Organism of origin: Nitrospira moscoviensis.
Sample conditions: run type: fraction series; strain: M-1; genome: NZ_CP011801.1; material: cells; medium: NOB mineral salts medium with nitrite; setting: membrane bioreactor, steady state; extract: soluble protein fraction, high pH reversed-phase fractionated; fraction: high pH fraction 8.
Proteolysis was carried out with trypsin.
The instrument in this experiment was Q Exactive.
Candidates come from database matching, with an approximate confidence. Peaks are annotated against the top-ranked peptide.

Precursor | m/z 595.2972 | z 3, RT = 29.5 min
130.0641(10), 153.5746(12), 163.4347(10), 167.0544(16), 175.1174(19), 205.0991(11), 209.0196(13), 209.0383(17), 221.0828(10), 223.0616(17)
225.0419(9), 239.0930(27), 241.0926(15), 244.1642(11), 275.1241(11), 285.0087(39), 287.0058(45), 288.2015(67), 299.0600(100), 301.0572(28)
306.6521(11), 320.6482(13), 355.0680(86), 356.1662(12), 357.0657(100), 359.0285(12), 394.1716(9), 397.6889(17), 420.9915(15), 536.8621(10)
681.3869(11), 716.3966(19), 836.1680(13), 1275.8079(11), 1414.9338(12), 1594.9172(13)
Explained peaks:
175.1174: y1
288.2015: y2
716.3966: y6
275.1241: b2
320.6482: b5++
356.1662: b6++
394.1716: b3-H2O
397.6889: b7-H2O++
Rank 1: HHHEVATAGQAEIDIR
Conf.: highly likely, 90%
Mods: none | Calculated monoisotopic mass: 1782.8761 Da | Error: -3.6 ppm | Explained intensity: 20% | Backbone bonds with an ion: 6 of 15 | Protein match: Glutamine synthetase (glnA, A0A0K2G9R8) | Location: 208-223 | Measured neutral mass: 1782.870 Da